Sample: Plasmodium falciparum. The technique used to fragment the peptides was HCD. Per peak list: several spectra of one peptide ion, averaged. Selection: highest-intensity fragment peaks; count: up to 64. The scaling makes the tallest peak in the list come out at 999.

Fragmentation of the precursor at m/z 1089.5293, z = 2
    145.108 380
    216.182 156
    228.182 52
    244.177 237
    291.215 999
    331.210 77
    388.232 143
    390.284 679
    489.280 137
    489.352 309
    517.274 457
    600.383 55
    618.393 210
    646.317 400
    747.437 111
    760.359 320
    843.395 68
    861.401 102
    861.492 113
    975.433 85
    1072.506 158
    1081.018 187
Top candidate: (+144.10)-VSGEENTNNNNNEEVVK(+144.10) - high
Modifications: an iTRAQ 4-plex tag on the N-terminus and an iTRAQ 4-plex tag on K17
Chemical formula: C82[13C]6H144N26[15N]2O36
Peaks accounted for: y1+ (291.215); y2+ (390.284); y3+ (489.352); y4+ (618.393); y5+ (747.437); b1+ (244.177); b2+ (331.210); b3+ (388.232); b4+ (517.274); b5+ (646.317); b6+ (760.359); b7+ (861.401); y4-H2O+ (600.383); b7-H2O+ (843.395); a1+ (216.182); a4+ (489.280); precursor-NH3++ (1081.018); intact tag (145.108)